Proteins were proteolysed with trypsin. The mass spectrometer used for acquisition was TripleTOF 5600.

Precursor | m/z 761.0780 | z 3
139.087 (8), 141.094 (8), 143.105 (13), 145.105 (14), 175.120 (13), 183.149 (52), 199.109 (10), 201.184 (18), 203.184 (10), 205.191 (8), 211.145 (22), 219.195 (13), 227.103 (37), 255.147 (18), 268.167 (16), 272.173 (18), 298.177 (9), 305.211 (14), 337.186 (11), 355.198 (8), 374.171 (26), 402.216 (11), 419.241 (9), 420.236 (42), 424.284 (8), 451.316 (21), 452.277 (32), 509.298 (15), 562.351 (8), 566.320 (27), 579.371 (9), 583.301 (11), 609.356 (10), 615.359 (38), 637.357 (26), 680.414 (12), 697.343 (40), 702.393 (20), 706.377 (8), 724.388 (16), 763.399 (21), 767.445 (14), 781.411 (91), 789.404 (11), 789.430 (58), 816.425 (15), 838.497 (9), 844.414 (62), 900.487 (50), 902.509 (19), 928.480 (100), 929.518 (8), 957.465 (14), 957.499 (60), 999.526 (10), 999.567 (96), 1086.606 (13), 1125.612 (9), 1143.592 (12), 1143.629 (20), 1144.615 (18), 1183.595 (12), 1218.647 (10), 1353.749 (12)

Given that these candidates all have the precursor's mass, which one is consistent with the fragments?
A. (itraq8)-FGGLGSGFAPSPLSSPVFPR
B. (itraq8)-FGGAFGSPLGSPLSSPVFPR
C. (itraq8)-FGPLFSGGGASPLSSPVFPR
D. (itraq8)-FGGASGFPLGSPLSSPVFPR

D; (itraq8)-FGGASGFPLGSPLSSPVFPR.

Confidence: 0.99
Peak assignments: 175.120 y1; 183.149 internal PL-CO; 211.145 internal PL; 255.147 y2-NH3; 268.167 internal PLG; 272.173 y2; 298.177 internal SPL; 305.211 cleaved tag; 355.198 internal PLGS; 402.216 y3-NH3; 419.241 y3; 424.284 a1; 452.277 b1; 509.298 b2; 566.320 b3; 615.359 y5; 637.357 b4; 702.393 y6; 706.377 b5-H2O; 724.388 b5; 763.399 b6-H2O; 781.411 b6; 789.430 y7; 900.487 a7; 902.509 y8; 928.480 b7; 999.567 y9; 1086.606 y10; 1125.612 y11-H2O; 1143.629 y11; 1353.749 y13